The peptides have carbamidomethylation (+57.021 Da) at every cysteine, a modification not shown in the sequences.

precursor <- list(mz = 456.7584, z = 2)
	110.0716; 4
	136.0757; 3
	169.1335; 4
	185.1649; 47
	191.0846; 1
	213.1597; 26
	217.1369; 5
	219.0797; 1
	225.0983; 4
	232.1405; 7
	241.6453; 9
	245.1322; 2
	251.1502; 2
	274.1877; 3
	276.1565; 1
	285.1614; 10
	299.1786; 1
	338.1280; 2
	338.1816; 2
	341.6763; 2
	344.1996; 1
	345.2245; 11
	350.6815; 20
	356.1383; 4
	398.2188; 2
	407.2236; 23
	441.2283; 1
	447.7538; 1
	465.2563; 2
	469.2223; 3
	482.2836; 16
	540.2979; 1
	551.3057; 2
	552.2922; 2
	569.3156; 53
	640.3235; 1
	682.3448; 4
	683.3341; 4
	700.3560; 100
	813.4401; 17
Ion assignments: y2+ 232.14 | y3+ 345.22 | y4+ 482.28 | y4++ 241.65 | y5+ 569.32 | y5++ 285.16 | y6+ 700.36 | y6++ 350.68 | y7+ 813.44 | y7++ 407.22 | b2+ 213.16 | b3+ 344.20 | y4-NH3+ 465.26 | y5-H2O+ 551.31 | y5-NH3+ 552.29 | y5-H2O++ 276.16 | y6-H2O+ 682.34 | y6-NH3+ 683.33 | y6-H2O++ 341.68 | y7-H2O++ 398.22 | a2+ 185.16 | parent-H2O++ 447.75 | internal MS-CO 191.08 | internal LM-CO 217.14 | internal MS 219.08 | internal SH 225.10 | internal LM 245.13 | internal HL 251.15 | internal MSH-H2O 338.13 | internal SHL 338.18 | internal MSH 356.14 | internal LMSH 469.22 | imm H 110.07
Putative peptide: VLMSHLGR
ID confidence: 99%
Mods: none
Precursor error: +1.2 ppm
Share of listed intensity explained: 97%
Observed mass: 911.502 Da

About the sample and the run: The sample derives from Homo sapiens. How were the ions fragmented? By HCD.